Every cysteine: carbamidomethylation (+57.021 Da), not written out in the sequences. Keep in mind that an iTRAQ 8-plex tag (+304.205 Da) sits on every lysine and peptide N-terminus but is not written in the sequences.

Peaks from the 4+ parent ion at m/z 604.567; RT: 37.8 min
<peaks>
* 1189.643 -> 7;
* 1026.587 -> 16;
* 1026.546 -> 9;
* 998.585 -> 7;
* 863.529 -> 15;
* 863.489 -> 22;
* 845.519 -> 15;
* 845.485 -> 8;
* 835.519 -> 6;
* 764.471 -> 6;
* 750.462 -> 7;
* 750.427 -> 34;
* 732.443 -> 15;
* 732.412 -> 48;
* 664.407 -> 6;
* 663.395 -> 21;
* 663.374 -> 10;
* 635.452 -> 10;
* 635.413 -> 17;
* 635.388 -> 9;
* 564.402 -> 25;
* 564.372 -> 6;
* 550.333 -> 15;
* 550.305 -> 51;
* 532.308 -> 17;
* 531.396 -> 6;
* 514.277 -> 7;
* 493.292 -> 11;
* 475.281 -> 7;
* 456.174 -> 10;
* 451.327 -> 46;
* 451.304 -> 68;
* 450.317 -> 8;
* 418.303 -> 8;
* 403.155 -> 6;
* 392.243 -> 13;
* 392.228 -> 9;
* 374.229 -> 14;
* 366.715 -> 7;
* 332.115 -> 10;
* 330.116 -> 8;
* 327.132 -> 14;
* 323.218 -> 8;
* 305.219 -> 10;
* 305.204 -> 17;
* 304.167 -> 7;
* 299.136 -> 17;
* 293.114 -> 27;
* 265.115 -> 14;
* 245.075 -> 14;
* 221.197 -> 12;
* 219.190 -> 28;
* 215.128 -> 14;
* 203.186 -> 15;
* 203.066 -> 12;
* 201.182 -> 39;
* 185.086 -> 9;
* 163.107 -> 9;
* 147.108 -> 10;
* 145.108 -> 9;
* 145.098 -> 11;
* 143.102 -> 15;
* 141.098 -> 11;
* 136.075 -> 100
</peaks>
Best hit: STGISLYYEMSDEALK
Posterior probability: 0.99
Mods: only the fixed ones
Matched intensity: 52%
Bonds covered: 12 of 15
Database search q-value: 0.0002
Precursor neutral mass: 2414.239 Da
Order not fixed by the main ion series: E9-D12
Matched peaks: {"immonium Y": 136.075, "b3": 550.305, "b5-H2O": 732.412, "y1": 451.327, "b5": 750.427, "int(YE)": 293.114, "y2": 564.402, "b4": 663.395, "b3-H2O": 532.308, "b7": 1026.587, "b6-H2O": 845.519, "b6": 863.529, "int(YY)": 327.132, "y4-NH3++": 374.229, "int(DE)": 245.075, "b1": 392.243, "int(SD)": 203.066, "b2": 493.292, "int(YYE)": 456.174, "y3": 635.452, "a7": 998.585, "b8": 1189.643, "b2-H2O": 475.281, "a6": 835.519, "y4": 764.471}

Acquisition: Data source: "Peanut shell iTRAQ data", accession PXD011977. Species sampled: Arachis hypogaea. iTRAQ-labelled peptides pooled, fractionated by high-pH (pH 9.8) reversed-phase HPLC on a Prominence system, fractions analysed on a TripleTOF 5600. Sample details: run type: fraction series; material: shell; extract: high-pH reversed-phase peptide fraction; itraq channels: mixed treatment conditions. Digestion was done with trypsin. MS/MS acquired on TripleTOF 5600.